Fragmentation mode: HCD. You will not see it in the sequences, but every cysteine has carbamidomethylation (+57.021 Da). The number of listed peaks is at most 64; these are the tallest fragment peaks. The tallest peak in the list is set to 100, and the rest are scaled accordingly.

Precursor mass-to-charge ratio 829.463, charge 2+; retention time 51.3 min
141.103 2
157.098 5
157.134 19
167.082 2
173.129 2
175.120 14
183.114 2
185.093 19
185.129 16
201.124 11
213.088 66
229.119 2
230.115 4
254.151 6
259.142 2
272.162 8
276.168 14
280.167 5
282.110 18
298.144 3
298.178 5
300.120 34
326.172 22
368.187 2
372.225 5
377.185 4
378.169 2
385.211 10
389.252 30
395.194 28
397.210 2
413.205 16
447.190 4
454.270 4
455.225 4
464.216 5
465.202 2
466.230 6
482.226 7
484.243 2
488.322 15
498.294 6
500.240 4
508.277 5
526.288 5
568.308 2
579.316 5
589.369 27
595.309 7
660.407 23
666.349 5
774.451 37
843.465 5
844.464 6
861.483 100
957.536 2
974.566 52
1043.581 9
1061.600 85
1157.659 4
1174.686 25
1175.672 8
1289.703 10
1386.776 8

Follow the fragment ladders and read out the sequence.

The precursor is at m/z 829.463, its charge is 2+, and its neutral mass is 1656.911 Da.

From a start of water plus a proton (19.018), the y ions read from the C-terminal end:
y1 175.120: +156.102 = R
y2 276.168: +101.048 = T
y3 389.252: +113.084 = L/I
y4 488.322: +99.070 = V
y5 589.369: +101.047 = T
y6 660.407: +71.038 = A
y7 774.451: +114.044 = N
y8 861.483: +87.032 = S
y9 974.566: +113.083 = L/I
y10 1061.600: +87.034 = S
y11 1174.686: +113.086 = L/I
y12 1289.703: +115.017 = D
y13 1386.776: +97.073 = P
The whole peptide (MH+) lies 271.14 above the last y ion, matching possibly D + R

Stepping through the b ions from the N-terminus, beginning from a proton (1.007):
b2 185.129: +184.122 = possibly A + L/I
b3 272.162: +87.033 = S
b5 484.243: +212.081 = possibly D + P

These steps get as far as [184.122]SPDLSLSNATVLTR, leaving the gaps open. Leu and Ile weigh the same, so both are written L.

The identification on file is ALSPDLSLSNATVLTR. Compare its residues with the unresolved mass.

- AL: calculated 184.121, observed 184.122
Total: 1656.905 Da calculated, 1656.911 Da from the precursor.

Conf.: high, 99%
Ion assignments: 157.10 is int(SP-CO); 157.13 is a(2); 167.08 is int(SP-H2O); 173.13 is int(LS-CO); 175.12 is y(1); 183.11 is int(LS-H2O); 185.09 is int(SP); 185.13 is b(2); 201.12 is int(LS); 213.09 is int(PD); 229.12 is int(DL); 254.15 is b(3)-H2O; 259.14 is y(2)-NH3; 272.16 is b(3); 276.17 is y(2); 280.17 is int(LSP-H2O); 282.11 is int(SPD-H2O); 298.18 is int(LSP); 300.12 is int(SPD); 326.17 is int(PDL); 372.23 is y(3)-NH3; 389.25 is y(3); 413.21 is int(LSPD); 466.23 is b(5)-H2O; 484.24 is b(5); 488.32 is y(4); 526.29 is int(PDLSL); 579.32 is b(6)-H2O; 589.37 is y(5); 660.41 is y(6); 666.35 is b(7)-H2O; 774.45 is y(7); 843.47 is y(8)-H2O; 844.46 is y(8)-NH3; 861.48 is y(8); 957.54 is y(9)-NH3; 974.57 is y(9); 1043.58 is y(10)-H2O; 1061.60 is y(10); 1157.66 is y(11)-NH3; 1174.69 is y(11); 1289.70 is y(12); 1386.78 is y(13)